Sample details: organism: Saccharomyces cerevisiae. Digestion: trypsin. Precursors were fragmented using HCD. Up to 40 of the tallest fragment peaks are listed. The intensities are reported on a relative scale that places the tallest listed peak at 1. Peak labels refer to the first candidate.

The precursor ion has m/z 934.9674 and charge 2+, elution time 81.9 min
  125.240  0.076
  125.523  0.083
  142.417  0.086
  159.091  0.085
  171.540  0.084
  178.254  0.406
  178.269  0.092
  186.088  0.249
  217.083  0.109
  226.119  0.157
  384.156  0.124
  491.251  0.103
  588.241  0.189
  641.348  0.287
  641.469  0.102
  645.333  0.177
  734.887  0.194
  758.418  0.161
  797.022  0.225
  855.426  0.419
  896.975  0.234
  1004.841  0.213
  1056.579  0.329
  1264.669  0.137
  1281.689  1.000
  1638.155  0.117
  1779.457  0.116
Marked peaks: 1281.689 is y11 | 1056.579 is y9 | 641.348 is y11(2+) | 186.088 is b2 | 588.241 is b5 | 645.333 is y5 | 758.418 is y6 | 226.119 is int(PQ) | 1264.669 is y11-NH3 | 384.156 is b4-H2O | 217.083 is int(SE) | 159.091 is imm(W)
Assignment: GQSEWPQGLQLNQQQK (fairly confident, 90%)
Molecular formula: C80H125N25O27
Calculated mass: 1867.9177 Da
Explained intensity: 54%
Bonds covered: 5 of 15
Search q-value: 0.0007
Order taken from the database: G1-Q2, S3-W5, P6-Q7, G8-Q10, N12-K16